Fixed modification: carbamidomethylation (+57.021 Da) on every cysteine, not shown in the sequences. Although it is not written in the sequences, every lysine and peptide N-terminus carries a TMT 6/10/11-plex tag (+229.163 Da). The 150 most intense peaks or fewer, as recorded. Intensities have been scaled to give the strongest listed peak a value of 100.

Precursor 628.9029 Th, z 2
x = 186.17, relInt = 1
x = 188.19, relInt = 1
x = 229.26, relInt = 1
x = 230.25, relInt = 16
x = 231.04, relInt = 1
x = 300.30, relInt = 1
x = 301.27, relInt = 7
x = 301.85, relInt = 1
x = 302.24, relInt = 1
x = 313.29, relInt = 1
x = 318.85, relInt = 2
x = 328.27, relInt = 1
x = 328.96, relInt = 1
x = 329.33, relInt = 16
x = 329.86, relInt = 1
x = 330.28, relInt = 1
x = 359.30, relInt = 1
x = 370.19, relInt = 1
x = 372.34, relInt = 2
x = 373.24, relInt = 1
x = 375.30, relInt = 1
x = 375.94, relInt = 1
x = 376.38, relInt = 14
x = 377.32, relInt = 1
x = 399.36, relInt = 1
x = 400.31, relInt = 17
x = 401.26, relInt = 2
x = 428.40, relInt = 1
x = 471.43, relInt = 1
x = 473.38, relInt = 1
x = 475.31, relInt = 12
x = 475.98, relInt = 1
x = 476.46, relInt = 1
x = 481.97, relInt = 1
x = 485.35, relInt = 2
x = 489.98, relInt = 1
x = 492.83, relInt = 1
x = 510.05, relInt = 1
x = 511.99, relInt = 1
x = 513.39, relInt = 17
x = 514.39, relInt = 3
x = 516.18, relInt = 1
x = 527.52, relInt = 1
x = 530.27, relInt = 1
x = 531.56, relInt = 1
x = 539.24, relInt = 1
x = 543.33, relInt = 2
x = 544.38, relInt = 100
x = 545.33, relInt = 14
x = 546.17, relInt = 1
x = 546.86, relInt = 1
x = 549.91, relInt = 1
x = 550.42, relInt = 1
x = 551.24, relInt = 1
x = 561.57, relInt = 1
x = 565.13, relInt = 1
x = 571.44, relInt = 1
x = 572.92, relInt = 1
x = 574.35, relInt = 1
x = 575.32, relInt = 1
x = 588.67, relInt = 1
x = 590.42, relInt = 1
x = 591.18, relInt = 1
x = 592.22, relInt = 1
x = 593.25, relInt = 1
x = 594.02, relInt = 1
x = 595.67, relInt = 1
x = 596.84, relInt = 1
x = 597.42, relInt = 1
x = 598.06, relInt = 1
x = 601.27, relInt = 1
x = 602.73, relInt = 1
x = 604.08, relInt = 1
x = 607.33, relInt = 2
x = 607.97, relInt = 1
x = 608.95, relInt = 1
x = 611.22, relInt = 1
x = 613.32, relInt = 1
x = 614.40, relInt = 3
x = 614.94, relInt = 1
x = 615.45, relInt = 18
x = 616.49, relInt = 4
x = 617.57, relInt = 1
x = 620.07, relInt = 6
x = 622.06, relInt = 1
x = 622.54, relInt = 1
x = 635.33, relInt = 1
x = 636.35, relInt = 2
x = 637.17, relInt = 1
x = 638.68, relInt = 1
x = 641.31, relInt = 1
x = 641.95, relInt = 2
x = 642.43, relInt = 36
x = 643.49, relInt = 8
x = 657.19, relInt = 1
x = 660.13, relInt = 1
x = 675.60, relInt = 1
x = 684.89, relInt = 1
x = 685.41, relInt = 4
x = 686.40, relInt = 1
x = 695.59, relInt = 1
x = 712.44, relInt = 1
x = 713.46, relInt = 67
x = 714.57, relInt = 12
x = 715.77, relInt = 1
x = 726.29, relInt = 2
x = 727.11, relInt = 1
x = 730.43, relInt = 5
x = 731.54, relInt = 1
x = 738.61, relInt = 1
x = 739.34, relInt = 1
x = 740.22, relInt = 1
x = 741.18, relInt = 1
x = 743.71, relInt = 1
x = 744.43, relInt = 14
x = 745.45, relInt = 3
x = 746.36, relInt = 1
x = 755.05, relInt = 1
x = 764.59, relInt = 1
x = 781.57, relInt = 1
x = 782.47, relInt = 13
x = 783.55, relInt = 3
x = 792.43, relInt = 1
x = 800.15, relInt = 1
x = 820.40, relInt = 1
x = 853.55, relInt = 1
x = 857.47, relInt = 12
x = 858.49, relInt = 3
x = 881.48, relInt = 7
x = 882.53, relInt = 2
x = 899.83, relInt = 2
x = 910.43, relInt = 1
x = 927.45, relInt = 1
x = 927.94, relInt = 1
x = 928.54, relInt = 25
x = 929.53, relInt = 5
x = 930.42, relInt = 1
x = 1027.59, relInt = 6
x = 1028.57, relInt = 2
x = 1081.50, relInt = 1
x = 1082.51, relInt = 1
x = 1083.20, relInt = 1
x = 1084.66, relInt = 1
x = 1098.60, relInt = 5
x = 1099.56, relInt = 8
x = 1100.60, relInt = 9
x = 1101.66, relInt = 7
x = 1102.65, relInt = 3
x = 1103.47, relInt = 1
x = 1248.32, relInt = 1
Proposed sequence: ALVEAAPK (confidence 0.75); or AVLEAAPK (confidence 0.10); or ALVEAPAK (confidence 0.05)
The peaks leave doubt about the order of one residue pair.
Measured neutral mass: 1255.791 Da
Annotated peaks (top candidate):
- 544.38: y3
- 713.46: b5
- 642.43: b4
- 615.45: y4
- 513.39: b3
- 545.33: y3 M+1
- 744.43: y5
- 376.38: y1
- 714.57: b5 M+1
- 643.49: b4 M+1
- 301.27: b1
- 881.48: b7
- 620.07: precursor-H2O++
- 616.49: y4 M+1
- 685.41: a5
- 745.45: y5 M+1
- 614.40: a4
- 514.39: b3 M+1
- 485.35: a3
- 882.53: b7 M+1
- 377.32: y1 M+1

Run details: Species: Paulinella chromatophora. Spatial proteomics (LOPIT-DC) of the amoeba Paulinella chromatophora to map protein localisation, including the recently acquired photosynthetic chromatophore organelle. Four independent cultures were lysed and fractionated by differential ultracentrifugation into 10 fractions plus whole cell lysate, which were TMT-labelled and pooled per replicate. The sample: material: cells; channels: 10 differential centrifugation fractions plus whole cell lysate. Digest: trypsin. Note that the data were acquired on Orbitrap Fusion Lumos with CID fragmentation. The fragment scans are low resolution (about ±0.5 m/z).